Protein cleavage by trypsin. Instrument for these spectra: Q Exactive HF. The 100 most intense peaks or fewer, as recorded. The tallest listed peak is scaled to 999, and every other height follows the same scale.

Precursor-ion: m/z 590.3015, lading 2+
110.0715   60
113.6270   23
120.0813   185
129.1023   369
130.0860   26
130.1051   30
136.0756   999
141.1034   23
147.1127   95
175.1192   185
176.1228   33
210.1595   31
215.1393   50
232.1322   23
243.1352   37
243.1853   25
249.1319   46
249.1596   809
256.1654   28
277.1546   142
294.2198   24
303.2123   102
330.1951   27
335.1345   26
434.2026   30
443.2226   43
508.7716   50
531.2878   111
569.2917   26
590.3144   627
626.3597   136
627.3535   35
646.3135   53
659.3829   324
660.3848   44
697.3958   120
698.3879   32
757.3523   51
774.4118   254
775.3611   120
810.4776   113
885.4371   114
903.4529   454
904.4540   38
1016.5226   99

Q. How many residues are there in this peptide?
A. 10 residues in total.

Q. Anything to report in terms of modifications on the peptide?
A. None to report.

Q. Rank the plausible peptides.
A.
  YLEDGGLERK - 0.99

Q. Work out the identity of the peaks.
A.
m/z 129.1023: y1-H2O
m/z 130.0860: y1-NH3
m/z 130.1051: y1-H2O 13C
m/z 136.0756: imm. Y
m/z 147.1127: y1
m/z 215.1393: internal LE-CO
m/z 243.1352: internal LE
m/z 249.1596: a2
m/z 277.1546: b2
m/z 303.2123: y2
m/z 330.1951: y6 2+
m/z 443.2226: y8-H2O 2+
m/z 508.7716: y9 2+
m/z 659.3829: y6
m/z 660.3848: y6 13C
m/z 774.4118: y7
m/z 885.4371: y8-H2O
m/z 903.4529: y8
m/z 904.4540: y8 13C

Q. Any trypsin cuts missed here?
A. 1, namely after R9.